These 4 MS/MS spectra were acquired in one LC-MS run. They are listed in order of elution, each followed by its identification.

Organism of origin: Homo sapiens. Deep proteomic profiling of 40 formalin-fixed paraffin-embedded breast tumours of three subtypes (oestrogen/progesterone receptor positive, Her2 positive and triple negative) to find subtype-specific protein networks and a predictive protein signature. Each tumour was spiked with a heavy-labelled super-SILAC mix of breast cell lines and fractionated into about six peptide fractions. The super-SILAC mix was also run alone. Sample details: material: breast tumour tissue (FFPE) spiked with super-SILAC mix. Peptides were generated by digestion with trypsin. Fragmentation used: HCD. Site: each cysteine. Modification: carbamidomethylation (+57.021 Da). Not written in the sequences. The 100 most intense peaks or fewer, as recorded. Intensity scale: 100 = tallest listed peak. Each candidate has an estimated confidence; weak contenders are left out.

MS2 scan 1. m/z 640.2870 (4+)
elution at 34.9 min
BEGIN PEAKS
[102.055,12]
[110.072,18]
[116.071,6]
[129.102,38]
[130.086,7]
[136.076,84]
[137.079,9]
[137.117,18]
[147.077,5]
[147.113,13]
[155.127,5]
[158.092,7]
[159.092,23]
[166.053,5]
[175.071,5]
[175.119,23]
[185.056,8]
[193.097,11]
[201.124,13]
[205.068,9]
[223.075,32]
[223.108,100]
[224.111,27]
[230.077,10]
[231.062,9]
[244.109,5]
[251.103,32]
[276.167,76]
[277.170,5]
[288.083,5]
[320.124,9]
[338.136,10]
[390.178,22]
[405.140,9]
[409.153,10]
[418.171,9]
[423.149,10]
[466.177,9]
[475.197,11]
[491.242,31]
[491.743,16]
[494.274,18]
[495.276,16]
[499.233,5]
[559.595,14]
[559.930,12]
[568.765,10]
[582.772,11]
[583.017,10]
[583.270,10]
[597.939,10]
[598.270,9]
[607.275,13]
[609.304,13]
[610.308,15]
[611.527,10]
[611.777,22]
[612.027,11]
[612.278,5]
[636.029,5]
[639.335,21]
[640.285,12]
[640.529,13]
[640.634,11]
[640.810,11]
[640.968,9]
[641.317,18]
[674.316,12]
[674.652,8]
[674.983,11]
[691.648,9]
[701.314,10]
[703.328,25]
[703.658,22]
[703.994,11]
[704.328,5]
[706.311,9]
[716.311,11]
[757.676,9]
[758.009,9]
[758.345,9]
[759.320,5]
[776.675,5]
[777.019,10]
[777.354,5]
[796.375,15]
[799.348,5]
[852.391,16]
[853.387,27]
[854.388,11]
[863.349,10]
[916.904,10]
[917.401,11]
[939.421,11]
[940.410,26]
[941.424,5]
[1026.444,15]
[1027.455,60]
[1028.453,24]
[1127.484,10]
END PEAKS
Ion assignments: 175.119 (y_1 +R), 276.167 (y_2 +T), 491.242 (y_8^2+), 559.595 (y_14^3+), 597.939 (y_15^3+ +D), 674.316 (y_17^3+ +TK), 703.328 (y_18^3+ +S), 757.676 (y_19^3+ +Y), 582.772 (y_20^4+ +G), 611.527 (y_21^4+ +D), 231.062 (b_2 +DD), 288.083 (b_3 +G), 158.092 (y_1-NH3), 636.029 (precursor-NH3^4+), 640.285 (precursor^4+), 320.124 (int(SYS-H2O)), 338.136 (int(SYS)), 423.149 (int(DGYS)), 136.076 (imm(Y)), 137.079 (imm(Y) isotope), 277.170 (y_2 isotope), 491.743 (y_8^2+ isotope), 559.930 (y_14^3+ isotope), 598.270 (y_15^3+ isotope), 611.777 (y_21^4+ isotope), 612.027 (y_21^4+ 2nd isotope), 612.278 (y_21^4+ 3rd isotope), 674.652 (y_17^3+ isotope), 674.983 (y_17^3+ 2nd isotope), 703.658 (y_18^3+ isotope), 703.994 (y_18^3+ 2nd isotope), 704.328 (y_18^3+ 3rd isotope), 758.009 (y_19^3+ isotope), 758.345 (y_19^3+ 2nd isotope)
Match: DDGYSTKDSYSSRDYPSSRDTR
Confidence in the match: 0.90
Mods: none
Matched intensity: 35%

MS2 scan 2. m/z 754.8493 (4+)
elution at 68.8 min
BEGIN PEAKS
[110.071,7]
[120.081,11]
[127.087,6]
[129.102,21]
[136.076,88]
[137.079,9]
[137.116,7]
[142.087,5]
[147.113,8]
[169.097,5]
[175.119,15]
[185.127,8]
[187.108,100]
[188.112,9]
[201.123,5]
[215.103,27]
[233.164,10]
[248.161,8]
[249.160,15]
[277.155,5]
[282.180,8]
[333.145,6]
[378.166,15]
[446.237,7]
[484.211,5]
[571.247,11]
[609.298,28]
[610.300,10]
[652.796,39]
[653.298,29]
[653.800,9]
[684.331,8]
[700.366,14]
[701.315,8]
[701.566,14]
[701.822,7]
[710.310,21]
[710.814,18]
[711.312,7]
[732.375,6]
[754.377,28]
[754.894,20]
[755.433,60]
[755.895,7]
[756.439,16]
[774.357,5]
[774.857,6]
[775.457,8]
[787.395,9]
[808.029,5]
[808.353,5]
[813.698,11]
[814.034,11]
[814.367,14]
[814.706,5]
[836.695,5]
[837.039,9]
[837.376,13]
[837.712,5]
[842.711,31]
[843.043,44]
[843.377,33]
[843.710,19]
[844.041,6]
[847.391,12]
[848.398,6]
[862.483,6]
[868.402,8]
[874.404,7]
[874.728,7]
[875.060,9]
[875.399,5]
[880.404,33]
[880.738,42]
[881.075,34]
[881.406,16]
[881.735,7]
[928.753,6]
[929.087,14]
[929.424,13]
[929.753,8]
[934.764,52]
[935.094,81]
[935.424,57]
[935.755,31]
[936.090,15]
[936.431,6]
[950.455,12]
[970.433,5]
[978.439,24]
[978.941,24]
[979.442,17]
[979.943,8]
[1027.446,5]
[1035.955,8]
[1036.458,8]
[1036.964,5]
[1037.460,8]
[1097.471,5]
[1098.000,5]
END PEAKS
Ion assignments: 175.119 (y_1 +R), 446.237 (y_4 +PSS), 609.298 (y_5 +Y), 652.796 (y_11^2+), 710.310 (y_12^2+ +D), 774.357 (y_13^2+ +K), 868.402 (y_15^2+ +ST), 978.439 (y_17^2+ +GY), 1035.955 (y_18^2+ +D), 813.698 (y_21^3+ +PRD), 842.711 (y_22^3+ +S), 880.404 (y_23^3+ +L), 934.764 (y_24^3+ +Y), 215.103 (b_2 +DV), 378.166 (b_3 +Y), 1037.460 (y_9-NH3), 1027.446 (y_18-NH3^2+), 187.108 (a_2), 201.123 (int(LS)), 249.160 (int(YL-CO)), 277.155 (int(YL)), 136.076 (imm(Y)), 137.079 (imm(Y) isotope), 188.112 (a_2 isotope), 610.300 (y_5 isotope), 653.298 (y_11^2+ isotope), 653.800 (y_11^2+ 2nd isotope), 710.814 (y_12^2+ isotope), 711.312 (y_12^2+ 2nd isotope), 774.857 (y_13^2+ isotope), 814.034 (y_21^3+ isotope), 814.367 (y_21^3+ 2nd isotope), 814.706 (y_21^3+ 3rd isotope), 843.043 (y_22^3+ isotope), 843.377 (y_22^3+ 2nd isotope), 843.710 (y_22^3+ 3rd isotope), 880.738 (y_23^3+ isotope), 881.075 (y_23^3+ 2nd isotope), 881.406 (y_23^3+ 3rd isotope), 935.094 (y_24^3+ isotope), 935.424 (y_24^3+ 2nd isotope), 935.755 (y_24^3+ 3rd isotope), 978.941 (y_17^2+ isotope), 979.442 (y_17^2+ 2nd isotope), 979.943 (y_17^2+ 3rd isotope), 1036.458 (y_18^2+ isotope), 1036.964 (y_18^2+ 2nd isotope)
Match: DVYLSPRDDGYSTKDSYSSRDYPSSR
Confidence in the match: 0.99
Mods: none
Matched intensity: 68%

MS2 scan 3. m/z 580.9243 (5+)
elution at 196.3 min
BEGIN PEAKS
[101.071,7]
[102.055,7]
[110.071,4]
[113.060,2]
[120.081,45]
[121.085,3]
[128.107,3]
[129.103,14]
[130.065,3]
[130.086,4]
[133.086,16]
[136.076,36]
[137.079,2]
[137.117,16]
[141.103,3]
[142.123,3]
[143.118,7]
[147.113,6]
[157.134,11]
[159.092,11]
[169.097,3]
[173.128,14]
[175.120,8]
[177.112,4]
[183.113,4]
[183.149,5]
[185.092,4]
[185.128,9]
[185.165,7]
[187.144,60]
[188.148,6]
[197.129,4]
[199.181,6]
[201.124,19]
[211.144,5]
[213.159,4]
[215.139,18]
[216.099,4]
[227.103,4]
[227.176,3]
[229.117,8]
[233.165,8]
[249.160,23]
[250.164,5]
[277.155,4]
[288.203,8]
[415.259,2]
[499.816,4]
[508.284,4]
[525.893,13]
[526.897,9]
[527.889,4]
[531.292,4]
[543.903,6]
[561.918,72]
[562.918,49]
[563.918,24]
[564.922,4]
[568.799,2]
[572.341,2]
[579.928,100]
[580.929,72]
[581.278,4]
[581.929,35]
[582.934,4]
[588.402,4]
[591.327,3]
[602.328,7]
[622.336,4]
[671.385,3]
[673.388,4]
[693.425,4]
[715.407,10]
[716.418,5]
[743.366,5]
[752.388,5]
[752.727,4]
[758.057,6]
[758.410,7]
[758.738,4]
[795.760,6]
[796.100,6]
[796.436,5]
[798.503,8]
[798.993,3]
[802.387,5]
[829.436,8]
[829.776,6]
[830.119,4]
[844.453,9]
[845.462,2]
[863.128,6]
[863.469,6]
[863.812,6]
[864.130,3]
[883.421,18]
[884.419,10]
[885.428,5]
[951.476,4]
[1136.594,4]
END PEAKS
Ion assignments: 175.120 (y_1 +R), 288.203 (y_2 +L), 531.292 (y_4 +NE), 602.328 (y_5 +A), 715.407 (y_6 +L), 844.453 (y_7 +E), 1136.594 (y_19^2+), 758.057 (y_19^3+), 795.760 (y_20^3+ +L), 829.436 (y_21^3+ +T), 863.128 (y_22^3+ +T), 215.139 (b_2 +TI), 415.259 (b_4 +VT), 197.129 (b_2-H2O), 187.144 (a_2), 101.071 (imm(Q)), 102.055 (imm(E)), 188.148 (a_2 isotope), 796.100 (y_20^3+ isotope), 796.436 (y_20^3+ 2nd isotope), 829.776 (y_21^3+ isotope), 845.462 (y_7 isotope), 863.469 (y_22^3+ isotope)
Match: TIVTTLQDSIRKVTEENKELANELR
Confidence in the match: 0.99
Mods: none
Matched intensity: 19%
Source protein: Thrombospondin-1 (THBS1, P07996)

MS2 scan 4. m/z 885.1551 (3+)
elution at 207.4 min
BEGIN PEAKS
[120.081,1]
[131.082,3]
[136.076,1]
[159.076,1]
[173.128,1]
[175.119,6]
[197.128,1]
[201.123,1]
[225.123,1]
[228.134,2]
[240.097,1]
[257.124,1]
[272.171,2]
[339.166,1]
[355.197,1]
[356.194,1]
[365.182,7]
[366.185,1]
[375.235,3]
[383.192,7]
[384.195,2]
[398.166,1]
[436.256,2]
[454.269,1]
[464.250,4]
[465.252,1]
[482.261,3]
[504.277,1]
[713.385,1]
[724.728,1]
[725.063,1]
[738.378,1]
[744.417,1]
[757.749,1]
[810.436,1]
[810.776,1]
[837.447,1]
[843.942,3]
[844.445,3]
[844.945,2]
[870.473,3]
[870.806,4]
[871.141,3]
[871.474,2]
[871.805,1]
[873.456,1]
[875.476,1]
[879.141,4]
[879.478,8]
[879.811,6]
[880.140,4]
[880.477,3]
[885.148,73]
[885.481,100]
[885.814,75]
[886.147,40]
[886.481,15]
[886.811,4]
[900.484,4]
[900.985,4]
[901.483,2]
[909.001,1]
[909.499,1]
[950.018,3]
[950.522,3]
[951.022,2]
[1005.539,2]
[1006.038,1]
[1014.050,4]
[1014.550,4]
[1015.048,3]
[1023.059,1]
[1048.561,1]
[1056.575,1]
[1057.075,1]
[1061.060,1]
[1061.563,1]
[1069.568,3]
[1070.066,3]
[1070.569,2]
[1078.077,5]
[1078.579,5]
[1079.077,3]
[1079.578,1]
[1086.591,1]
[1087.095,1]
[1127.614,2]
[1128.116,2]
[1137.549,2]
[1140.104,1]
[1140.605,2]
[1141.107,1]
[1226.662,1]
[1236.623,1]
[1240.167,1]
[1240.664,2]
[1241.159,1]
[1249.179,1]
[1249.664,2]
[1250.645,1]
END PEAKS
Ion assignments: 175.119 (y_1 +R), 375.235 (y_3 +LS), 504.277 (y_4 +E), 744.417 (y_12^2+), 909.001 (y_15^2+ +ISE), 1086.591 (y_18^2+ +QQV), 810.436 (y_21^3+ +GTV), 225.123 (b_2 +(-17.03)-QL), 383.192 (b_4 +GT), 482.261 (b_5 +V), 738.378 (b_7 +QQ), 837.447 (b_8 +V), 1140.104 (b_20^2+), 1240.167 (b_22^2+ +LS), 843.942 (y_14-NH3^2+), 900.484 (y_15-NH3^2+), 950.018 (y_16-NH3^2+), 1014.050 (y_17-NH3^2+), 1078.077 (y_18-NH3^2+), 1127.614 (y_19-NH3^2+), 365.182 (b_4-H2O), 464.250 (b_5-H2O), 197.128 (a_2), 355.197 (a_4), 454.269 (a_5), 879.141 (precursor-H2O^3+), 879.478 (precursor-NH3^3+), 885.148 (precursor^3+), 131.082 (int(GT-CO)), 159.076 (int(GT)), 173.128 (int(TV-CO)), 201.123 (int(TV)), 228.134 (int(VQ)), 257.124 (int(QQ)), 356.194 (int(VQQ)), 366.185 (b_4-H2O isotope), 384.195 (b_4 isotope), 465.252 (b_5-H2O isotope), 810.776 (y_21^3+ isotope), 844.445 (y_14-NH3^2+ isotope), 844.945 (y_14-NH3^2+ 2nd isotope), 879.811 (precursor-NH3^3+ isotope), 880.140 (precursor-NH3^3+ 2nd isotope), 880.477 (precursor-NH3^3+ 3rd isotope), 885.481 (precursor^3+ isotope), 885.814 (precursor^3+ 2nd isotope), 886.147 (precursor^3+ 3rd isotope), 900.985 (y_15-NH3^2+ isotope), 901.483 (y_15-NH3^2+ 2nd isotope), 909.499 (y_15^2+ isotope), 950.522 (y_16-NH3^2+ isotope), 951.022 (y_16-NH3^2+ 2nd isotope), 1014.550 (y_17-NH3^2+ isotope), 1015.048 (y_17-NH3^2+ 2nd isotope), 1078.579 (y_18-NH3^2+ isotope), 1079.077 (y_18-NH3^2+ 2nd isotope), 1079.578 (y_18-NH3^2+ 3rd isotope), 1087.095 (y_18^2+ isotope), 1128.116 (y_19-NH3^2+ isotope), 1140.605 (b_20^2+ isotope), 1141.107 (b_20^2+ 2nd isotope), 1240.664 (b_22^2+ isotope), 1241.159 (b_22^2+ 2nd isotope)
Match: (-17.03)-QLGTVQQVISERVTQLTREELSR
Confidence in the match: 0.99
Mods: cyclisation to pyroglutamate on the N-terminus
Matched intensity: 86%
Source protein: Collagen alpha-3(VI) chain (COL6A3, P12111)